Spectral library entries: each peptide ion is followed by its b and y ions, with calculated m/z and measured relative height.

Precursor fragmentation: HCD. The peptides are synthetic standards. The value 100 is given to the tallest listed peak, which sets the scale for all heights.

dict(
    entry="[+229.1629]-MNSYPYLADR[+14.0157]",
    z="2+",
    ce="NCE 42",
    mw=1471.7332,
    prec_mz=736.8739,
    msms=[(189.135, 100, "y1"), (304.162, 5, "y2"), (361.211, 19, "b1"), (375.199, 8, "y3"), (475.254, 21, "b2"), (488.283, 4, "y4"), (562.286, 41, "b3"), (651.346, 3, "y5"), (725.349, 37, "b4"), (748.399, 13, "y6"), (822.402, 3, "b5"), (911.462, 3, "y7"), (985.465, 7, "b6"), (998.494, 2, "y8"), (1112.537, 3, "y9")]
)

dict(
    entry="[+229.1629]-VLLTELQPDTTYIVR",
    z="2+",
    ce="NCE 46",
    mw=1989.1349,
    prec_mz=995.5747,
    msms=[(175.119, 46, "y1"), (274.187, 8, "y2"), (329.239, 100, "b1"), (387.271, 5, "y3"), (442.323, 64, "b2"), (550.335, 6, "y4"), (555.407, 30, "b3"), (651.382, 4, "y5"), (656.454, 18, "b4"), (752.430, 28, "y6"), (785.497, 33, "b5"), (867.457, 1, "y7"), (898.581, 9, "b6"), (964.510, 6, "y8"), (1026.640, 6, "b7"), (1092.568, 1, "y9"), (1205.652, 2, "y10"), (1334.695, 1, "y11"), (1435.743, 1, "y12")]
)

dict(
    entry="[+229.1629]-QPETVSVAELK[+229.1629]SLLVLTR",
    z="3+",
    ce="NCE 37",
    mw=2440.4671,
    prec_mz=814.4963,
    msms=[(175.119, 23, "y1"), (276.167, 5, "y2"), (358.229, 100, "b1"), (389.251, 7, "y3"), (488.319, 5, "y4"), (579.892, 5, "y8 2+"), (584.324, 9, "b3"), (601.403, 4, "y5"), (636.434, 23, "y9 2+"), (685.372, 9, "b4"), (700.956, 9, "y10 2+"), (714.487, 2, "y6"), (736.474, 10, "y11 2+"), (784.440, 8, "b5"), (786.008, 4, "y12 2+"), (801.519, 15, "y7"), (820.985, 12, "b11 2+"), (829.524, 14, "y13 2+"), (864.501, 6, "b12 2+"), (871.472, 8, "b6"), (879.059, 6, "y14 2+"), (921.043, 11, "b13 2+"), (929.582, 10, "y15 2+"), (970.541, 5, "b7"), (977.585, 15, "b14 2+"), (994.104, 3, "y16 2+"), (1027.119, 11, "b15 2+"), (1041.578, 4, "b8"), (1042.630, 94, "y17 2+"), (1083.661, 5, "b16 2+"), (1134.185, 5, "b17 2+"), (1158.777, 5, "y8"), (1170.620, 5, "b9"), (1271.861, 4, "y9"), (1400.904, 4, "y10"), (1471.941, 6, "y11")]
)